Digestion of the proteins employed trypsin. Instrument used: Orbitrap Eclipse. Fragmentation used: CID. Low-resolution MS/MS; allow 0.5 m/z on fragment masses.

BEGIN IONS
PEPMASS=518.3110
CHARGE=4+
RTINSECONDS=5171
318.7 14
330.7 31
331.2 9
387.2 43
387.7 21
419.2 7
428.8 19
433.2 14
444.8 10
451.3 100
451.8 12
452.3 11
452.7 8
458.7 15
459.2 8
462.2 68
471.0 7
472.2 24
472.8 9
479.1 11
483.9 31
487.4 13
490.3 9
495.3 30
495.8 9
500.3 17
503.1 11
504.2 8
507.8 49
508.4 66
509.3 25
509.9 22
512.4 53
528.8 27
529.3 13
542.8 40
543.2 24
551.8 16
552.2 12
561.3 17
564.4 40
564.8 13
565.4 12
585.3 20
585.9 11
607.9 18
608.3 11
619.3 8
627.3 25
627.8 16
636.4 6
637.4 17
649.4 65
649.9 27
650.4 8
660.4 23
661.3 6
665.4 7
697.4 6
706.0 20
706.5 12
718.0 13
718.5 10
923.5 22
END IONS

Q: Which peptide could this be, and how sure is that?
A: [TMTpro]-QQVIQLLSGYQGK[TMTpro] - high

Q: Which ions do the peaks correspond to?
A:
y1 451.3
y2 508.4
y9 2+ 649.4
b6 2+ 507.8
b7 2+ 564.4
y7 2+ 528.8
y2 isotope 509.3
y6 2+ 472.2
b3 660.4
y8 2+ 585.3
y10 2+ 706.0
b8 2+ 607.9
b2 561.3
b1 433.2
b10 2+ 718.0
y3-NH3 619.3
b3 isotope 661.3

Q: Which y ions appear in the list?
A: y1, y2, y6, y7, y8, y9 and y10.

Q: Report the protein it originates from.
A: ATP-dependent Clp protease, ATP-binding subunit ClpC (KY5_4488, A0A291QDC0), residues 136 to 148.

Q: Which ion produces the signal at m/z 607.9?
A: The peak at m/z 607.9 belongs to b8 2+, i.e. the first 8 residues (QQVIQLLS), charge 2+.

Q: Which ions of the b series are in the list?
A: b1, b2, b3, b6, b7, b8 and b10.